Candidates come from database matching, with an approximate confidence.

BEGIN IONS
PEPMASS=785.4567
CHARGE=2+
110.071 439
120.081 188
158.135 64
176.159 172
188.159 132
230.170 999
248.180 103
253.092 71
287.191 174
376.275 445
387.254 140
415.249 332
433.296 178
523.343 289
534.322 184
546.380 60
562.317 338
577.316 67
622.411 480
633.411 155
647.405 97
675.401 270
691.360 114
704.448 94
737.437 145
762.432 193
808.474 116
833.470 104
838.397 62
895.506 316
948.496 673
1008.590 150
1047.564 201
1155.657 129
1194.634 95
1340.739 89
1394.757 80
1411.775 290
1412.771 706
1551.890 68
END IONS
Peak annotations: 376.275 is y_1+, 523.343 is y_2+, 622.411 is y_3+, 737.437 is y_4+, 808.474 is y_5+, 895.506 is y_6+, 1008.590 is y_7+, 1155.657 is y_8+, 287.191 is b_1+, 415.249 is b_2+, 562.317 is b_3+, 675.401 is b_4+, 762.432 is b_5+, 833.470 is b_6+, 948.496 is b_7+, 1047.564 is b_8+, 1194.634 is b_9+, 387.254 is a_2+, 534.322 is a_3+, 647.405 is a_4+, 120.081 is Imm-F, 230.170 is tag ion
Putative IDs:
1. [TMT6plex]-GQFLSADVFK[TMT6plex], probability 0.99
Elemental formula: C68[13C]8H118N14[15N]2O19; Calculated mass: 1568.8968 Da; Precursor mass error: +1.3 ppm; Intensity explained: 67%; Bonds covered: 9 of 9; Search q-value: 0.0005; Precursor neutral mass: 1568.899 Da; Stretches of unproven order: none

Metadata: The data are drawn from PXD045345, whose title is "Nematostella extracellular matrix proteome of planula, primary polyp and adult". Origin (species): Nematostella vectensis. Experimental condition: material: decellularized mesoglea (extracellular matrix). Cleavage enzyme: trypsin. What were the spectra measured on? Q Exactive.